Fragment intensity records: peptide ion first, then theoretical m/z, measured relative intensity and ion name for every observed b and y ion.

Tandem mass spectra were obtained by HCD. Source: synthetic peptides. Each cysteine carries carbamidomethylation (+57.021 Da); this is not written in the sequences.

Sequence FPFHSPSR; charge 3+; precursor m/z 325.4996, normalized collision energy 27
[175.119, 15] <y1>,[180.106, 14] <y3^2+>,[245.128, 9] <b2>,[262.151, 11] <y2>
[292.151, 78] <y5^2+>,[357.174, 11] <b6^2+>,[359.204, 63] <y3>,[365.685, 37] <y6^2+>
[414.212, 25] <y7^2+>,[446.236, 100] <y4>,[529.256, 7] <b4>,[583.295, 85] <y5>
[730.363, 24] <y6>

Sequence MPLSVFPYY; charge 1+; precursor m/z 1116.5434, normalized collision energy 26
[229.101, 1] <b2>,[342.185, 9] <b3>,[345.145, 5] <y2>,[429.217, 12] <b4>
[442.197, 44] <y3>,[528.285, 36] <b5>,[589.266, 71] <y4>,[675.353, 100] <b6>
[688.334, 2] <y5>,[772.406, 6] <b7>,[775.366, 3] <y6>,[935.470, 11] <b8>
[985.503, 3] <y8>

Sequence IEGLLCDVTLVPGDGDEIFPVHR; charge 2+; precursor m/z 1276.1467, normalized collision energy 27
[175.119, 12] <y1>,[312.178, 4] <y2>,[413.239, 8] <b4>,[508.299, 17] <y4>
[655.367, 8] <y5>,[801.381, 12] <b7>,[897.494, 8] <y7>,[900.450, 8] <b8>
[1001.497, 12] <b9>,[1069.542, 12] <y9>,[1114.581, 12] <b10>,[1213.650, 12] <b11>
[1241.591, 4] <y11>,[1338.644, 100] <y12>,[1367.724, 4] <b13>,[1437.712, 17] <y13>
[1482.751, 8] <b14>,[1550.796, 4] <y14>,[1651.844, 4] <y15>

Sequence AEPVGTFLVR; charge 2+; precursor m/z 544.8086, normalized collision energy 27
[201.087, 8] <b2>,[298.140, 1] <b3>,[444.769, 100] <y8^2+>,[534.340, 2] <y4>
[635.388, 2] <y5>,[692.409, 25] <y6>,[791.477, 6] <y7>,[888.530, 22] <y8>

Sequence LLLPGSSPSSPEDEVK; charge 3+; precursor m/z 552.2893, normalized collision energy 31
[147.113, 28] <y1>,[227.175, 100] <b2>,[246.181, 22] <y2>,[340.259, 9] <b3>
[358.677, 27] <y6^2+>,[375.224, 6] <y3>,[402.193, 5] <y7^2+>,[490.251, 8] <y4>
[494.235, 12] <y9^2+>,[619.293, 7] <y5>,[658.304, 18] <y13^2+>,[714.846, 6] <y14^2+>
[716.346, 46] <y6>,[803.378, 18] <y7>,[890.410, 20] <y8>,[987.463, 15] <y9>
[1074.495, 2] <y10>

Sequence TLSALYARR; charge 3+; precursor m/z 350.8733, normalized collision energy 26
[175.119, 4] <y1>,[215.139, 4] <b2>,[339.706, 3] <y5^2+>,[375.224, 5] <y6^2+>
[418.741, 100] <y7^2+>,[475.283, 13] <y8^2+>,[565.320, 2] <y4>

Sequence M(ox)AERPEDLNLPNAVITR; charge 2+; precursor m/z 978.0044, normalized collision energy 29
[175.119, 20] <y1>,[219.080, 4] <b2>,[276.167, 5] <y2>,[348.122, 3] <b3>
[389.251, 6] <y3>,[488.319, 3] <y4>,[504.223, 17] <b4>,[536.740, 3] <b9^2+>
[559.356, 2] <y5>,[593.282, 4] <b10^2+>,[698.830, 2] <b12^2+>,[726.396, 5] <y13^2+>
[730.319, 10] <b6>,[734.348, 12] <b13^2+>,[770.452, 24] <y7>,[783.883, 4] <b14^2+>
[804.447, 40] <y14^2+>,[840.425, 2] <b15^2+>,[845.346, 67] <b7>,[868.968, 4] <y15^2+>
[883.536, 7] <y8>,[904.487, 17] <y16^2+>,[958.430, 2] <b8>,[997.579, 9] <y9>
[1072.473, 4] <b9>,[1110.663, 100] <y10>,[1185.557, 16] <b10>,[1225.690, 15] <y11>
[1354.733, 3] <y12>,[1451.785, 35] <y13>,[1467.690, 2] <b13>,[1566.758, 4] <b14>
[1679.842, 2] <b15>,[1780.890, 3] <b16>

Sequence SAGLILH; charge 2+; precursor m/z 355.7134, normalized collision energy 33
[156.077, 100] <y1>,[159.076, 23] <b2>,[216.098, 8] <b3>,[269.161, 38] <y2>
[382.245, 9] <y3>,[495.329, 3] <y4>,[552.350, 12] <y5>,[623.388, 2] <y6>

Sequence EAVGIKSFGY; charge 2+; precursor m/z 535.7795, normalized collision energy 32
[182.081, 88] <y1>,[201.087, 100] <b2>,[239.103, 58] <y2>,[300.155, 7] <b3>
[357.177, 8] <b4>,[357.695, 2] <y6^2+>,[386.171, 8] <y3>,[435.740, 3] <y8^2+>
[470.261, 4] <b5>,[473.203, 6] <y4>,[601.298, 94] <y5>,[685.388, 3] <b7>
[714.382, 18] <y6>,[771.404, 87] <y7>,[832.456, 1] <b8>,[870.472, 21] <y8>
[889.478, 2] <b9>,[941.509, 2] <y9>

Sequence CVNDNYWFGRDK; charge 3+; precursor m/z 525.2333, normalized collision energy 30
[147.113, 23] <y1>,[159.092, 66] <imm. W>,[260.106, 18] <b2>,[311.669, 13] <y5^2+>
[374.149, 2] <b3>,[404.709, 7] <y6^2+>,[475.262, 47] <y4>,[486.240, 7] <y7^2+>
[489.176, 4] <b4>,[543.262, 10] <y8^2+>,[600.775, 15] <y9^2+>,[603.219, 14] <b5>
[622.331, 100] <y5>,[657.797, 72] <y10^2+>,[707.331, 13] <y11^2+>,[766.282, 13] <b6>
[808.410, 42] <y6>,[971.473, 9] <y7>

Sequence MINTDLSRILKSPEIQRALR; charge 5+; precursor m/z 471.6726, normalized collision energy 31
[175.119, 12] <y1>,[245.132, 18] <b2>,[322.204, 2] <y5^2+>,[328.198, 29] <y8^3+>
[357.209, 7] <y9^3+>,[359.175, 2] <b3>,[359.240, 2] <y3>,[378.746, 26] <y6^2+>
[399.907, 3] <y10^3+>,[443.267, 15] <y7^2+>,[491.793, 77] <y8^2+>,[527.330, 4] <y13^3+>
[535.309, 55] <y9^2+>,[556.341, 33] <y14^3+>,[594.035, 64] <y15^3+>,[599.357, 29] <y10^2+>
[632.378, 100] <y16^3+>,[655.899, 7] <y11^2+>,[666.060, 80] <y17^3+>,[704.075, 62] <y18^3+>
[712.441, 4] <y12^2+>